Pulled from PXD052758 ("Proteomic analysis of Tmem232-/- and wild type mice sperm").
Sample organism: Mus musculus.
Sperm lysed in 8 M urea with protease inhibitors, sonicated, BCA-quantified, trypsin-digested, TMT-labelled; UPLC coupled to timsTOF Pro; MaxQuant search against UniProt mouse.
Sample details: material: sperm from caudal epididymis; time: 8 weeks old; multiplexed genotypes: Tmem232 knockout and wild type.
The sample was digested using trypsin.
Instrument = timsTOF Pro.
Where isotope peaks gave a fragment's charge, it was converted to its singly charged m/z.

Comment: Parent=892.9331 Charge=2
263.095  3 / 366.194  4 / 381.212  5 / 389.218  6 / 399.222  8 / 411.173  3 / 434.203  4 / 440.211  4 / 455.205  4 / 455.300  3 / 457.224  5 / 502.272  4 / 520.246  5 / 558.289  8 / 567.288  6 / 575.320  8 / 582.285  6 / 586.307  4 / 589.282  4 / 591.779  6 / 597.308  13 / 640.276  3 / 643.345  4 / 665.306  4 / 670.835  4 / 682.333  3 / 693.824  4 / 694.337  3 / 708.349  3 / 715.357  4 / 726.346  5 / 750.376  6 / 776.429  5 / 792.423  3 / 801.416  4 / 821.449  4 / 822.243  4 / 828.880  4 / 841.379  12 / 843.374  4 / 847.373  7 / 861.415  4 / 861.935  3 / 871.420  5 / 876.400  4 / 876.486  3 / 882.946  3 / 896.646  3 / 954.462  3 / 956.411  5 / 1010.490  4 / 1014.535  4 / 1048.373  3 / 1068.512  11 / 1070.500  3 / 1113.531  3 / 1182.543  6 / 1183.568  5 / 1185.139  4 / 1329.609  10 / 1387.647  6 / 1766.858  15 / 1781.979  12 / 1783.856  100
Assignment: SPTIGFNNLDEAHVDR, 0.99
Formula: C76H117N23O27; Theoretical neutral mass: 1783.8489 Da; Explained intensity: 24%; Bonds covered: 10 of 15; Protein match: Ras GTPase-activating-like protein IQGAP2 (Iqgap2, Q3UQ44); Protein's organism: Mus musculus; Measured neutral mass: 1783.852 Da; Order not fixed by the main ion series: S1-T3, A12-H13, V14-R16
Matched peaks:
- 381.212: b4-H2O
- 389.218: y3
- 399.222: b4
- 591.779: y10(2+)
- 597.308: y5
- 665.306: y11(2+)
- 693.824: y12(2+)
- 708.349: y6-H2O
- 726.346: y6
- 750.376: y13(2+)
- 841.379: y7
- 954.462: y8
- 1068.512: y9
- 1182.543: y10
- 1329.609: y11